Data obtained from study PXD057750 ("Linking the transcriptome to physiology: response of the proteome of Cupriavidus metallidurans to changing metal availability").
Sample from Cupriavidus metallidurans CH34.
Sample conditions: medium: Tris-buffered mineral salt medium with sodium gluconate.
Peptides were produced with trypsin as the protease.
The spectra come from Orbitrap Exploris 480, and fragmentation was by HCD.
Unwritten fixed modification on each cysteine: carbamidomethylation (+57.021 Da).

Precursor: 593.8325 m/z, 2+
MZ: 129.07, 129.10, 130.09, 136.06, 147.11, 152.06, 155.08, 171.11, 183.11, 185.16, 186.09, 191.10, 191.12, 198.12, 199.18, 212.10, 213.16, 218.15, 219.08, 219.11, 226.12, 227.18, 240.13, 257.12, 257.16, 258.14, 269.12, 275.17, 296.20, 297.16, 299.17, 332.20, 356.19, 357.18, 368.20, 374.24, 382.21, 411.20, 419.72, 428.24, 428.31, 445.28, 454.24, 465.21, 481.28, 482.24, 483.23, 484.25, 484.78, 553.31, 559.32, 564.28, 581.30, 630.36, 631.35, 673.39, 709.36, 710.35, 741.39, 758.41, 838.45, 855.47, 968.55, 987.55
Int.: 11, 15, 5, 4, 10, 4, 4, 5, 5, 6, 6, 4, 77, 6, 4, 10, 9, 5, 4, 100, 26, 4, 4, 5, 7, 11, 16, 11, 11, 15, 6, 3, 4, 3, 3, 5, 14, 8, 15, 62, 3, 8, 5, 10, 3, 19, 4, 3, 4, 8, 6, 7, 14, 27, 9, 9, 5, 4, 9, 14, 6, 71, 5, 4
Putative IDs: {"AFLPQANAVQK": "99%"}
Mods: none
Formula: C54H87N15O15
Theoretical neutral mass: 1185.6506 Da
Mass error: -0.1 ppm
Bond coverage: 9 of 10
Fragment ions: 129.10 (y1-H2O), 130.09 (y1-NH3), 147.11 (y1), 171.11 (int(AV)), 186.09 (int(AN)), 191.12 (a2), 198.12 (int(PQ-CO)), 219.11 (b2), 226.12 (int(PQ)), 257.12 (int(ANA)), 257.16 (y2-H2O), 258.14 (y2-NH3), 275.17 (y2), 297.16 (int(PQA)), 299.17 (int(AVQ)), 332.20 (b3), 356.19 (int(ANAV)), 374.24 (y3), 411.20 (int(PQAN)), 419.72 (y8-NH3(2+)), 428.24 (y8(2+)), 445.28 (y4), 482.24 (int(PQANA)), 484.78 (y9(2+)), 559.32 (y5), 581.30 (int(PQANAV)), 630.36 (y6), 741.39 (y7-NH3), 758.41 (y7), 838.45 (y8-NH3), 855.47 (y8), 968.55 (y9)